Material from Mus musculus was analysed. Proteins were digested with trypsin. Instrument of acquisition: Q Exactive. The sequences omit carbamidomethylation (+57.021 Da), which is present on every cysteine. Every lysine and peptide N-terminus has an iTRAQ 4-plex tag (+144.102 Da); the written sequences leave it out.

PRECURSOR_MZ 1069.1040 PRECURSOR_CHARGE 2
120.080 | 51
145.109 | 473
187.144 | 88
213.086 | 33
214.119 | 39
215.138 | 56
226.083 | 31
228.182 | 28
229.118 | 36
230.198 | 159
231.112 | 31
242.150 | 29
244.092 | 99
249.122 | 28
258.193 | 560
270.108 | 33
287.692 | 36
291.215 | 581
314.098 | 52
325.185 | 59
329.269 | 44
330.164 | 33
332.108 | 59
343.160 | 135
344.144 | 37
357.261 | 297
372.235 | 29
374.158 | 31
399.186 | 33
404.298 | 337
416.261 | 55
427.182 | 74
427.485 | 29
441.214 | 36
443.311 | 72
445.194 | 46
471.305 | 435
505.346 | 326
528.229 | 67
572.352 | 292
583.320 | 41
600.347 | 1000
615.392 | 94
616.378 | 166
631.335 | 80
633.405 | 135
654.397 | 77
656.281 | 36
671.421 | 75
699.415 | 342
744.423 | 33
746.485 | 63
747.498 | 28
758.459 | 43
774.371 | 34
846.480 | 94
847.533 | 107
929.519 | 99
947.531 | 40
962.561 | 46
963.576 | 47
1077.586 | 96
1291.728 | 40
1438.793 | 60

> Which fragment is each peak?
120.080 [imm F], 145.109 [whole tag], 187.144 [TI-28 internal], 214.119 [VN internal], 215.138 [TI internal], 226.083 [NE-18 internal], 229.118 [EV internal], 230.198 [a(1)], 231.112 [FT-18 internal], 242.150 [LQ internal], 244.092 [NE internal], 249.122 [FT internal], 258.193 [b(1)], 291.215 [y(1)], 314.098 [DDT-18 internal], 329.269 [a(2)], 330.164 [TID internal], 332.108 [DDT internal], 343.160 [VNE internal], 344.144 [IDD internal], 357.261 [b(2)], 404.298 [y(2)], 443.311 [a(3)], 445.194 [TIDD internal], 471.305 [b(3)], 505.346 [y(3)], 572.352 [a(4)], 583.320 [b(4)-17], 600.347 [b(4)], 615.392 [y(4)-18], 616.378 [y(4)-17], 633.405 [y(4)], 671.421 [a(5)], 699.415 [b(5)], 746.485 [y(5)], 846.480 [b(6)], 847.533 [y(6)], 929.519 [b(7)-18], 947.531 [b(7)], 962.561 [y(7)], 1077.586 [y(8)], 1291.728 [y(10)], 1438.793 [y(11)]

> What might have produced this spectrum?
LVNEVFTIDDTLQTLK, probability 99%

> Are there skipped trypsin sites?
There are none.